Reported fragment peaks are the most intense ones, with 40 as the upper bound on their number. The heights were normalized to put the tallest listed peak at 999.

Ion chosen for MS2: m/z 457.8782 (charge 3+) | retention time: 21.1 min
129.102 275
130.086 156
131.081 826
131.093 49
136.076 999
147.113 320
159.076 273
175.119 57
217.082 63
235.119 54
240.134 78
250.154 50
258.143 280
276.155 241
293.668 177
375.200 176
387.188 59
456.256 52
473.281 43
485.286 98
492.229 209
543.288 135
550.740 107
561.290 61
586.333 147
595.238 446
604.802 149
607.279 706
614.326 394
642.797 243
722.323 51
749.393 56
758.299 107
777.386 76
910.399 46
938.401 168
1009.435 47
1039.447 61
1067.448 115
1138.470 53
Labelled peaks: y1-H2O = 129.102, y1-NH3 = 130.086, a2 = 131.081, Y immonium = 136.076, y1 = 147.113, b2 = 159.076, int(SE) = 217.082, y2-H2O = 258.143, y2 = 276.155, y3-H2O = 387.188, int(ALRD) = 456.256, y4 = 492.229, b5 = 543.288, y9(2+) = 550.740, a6 = 586.333, y5 = 595.238, y10(2+) = 607.279, b6 = 614.326, y11(2+) = 642.797, a7 = 749.393, y6 = 758.299, b7 = 777.386
Possible sequences:
1. SALRDAYCSEEK (confidence 99%)
Modified residues: none; Molecular formula: C56H90N16O22S; Theoretical neutral mass: 1370.6136 Da; Precursor error: -0.6 ppm; Intensity explained: 80%; Backbone bonds with an ion: 9 of 11; Measured neutral mass: 1370.613 Da; Order taken from the database: R4-D5, S9-E10

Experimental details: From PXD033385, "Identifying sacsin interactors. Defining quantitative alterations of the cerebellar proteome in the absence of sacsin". The study covers Homo sapiens and Mus musculus. Sample conditions: strain: C57BL/6; material: cerebellum; genotype: wild type; extract: whole tissue lysate (8 M urea); method: Orbitrap Exploris 480. Protease used: trypsin. The data were collected using HCD fragmentation.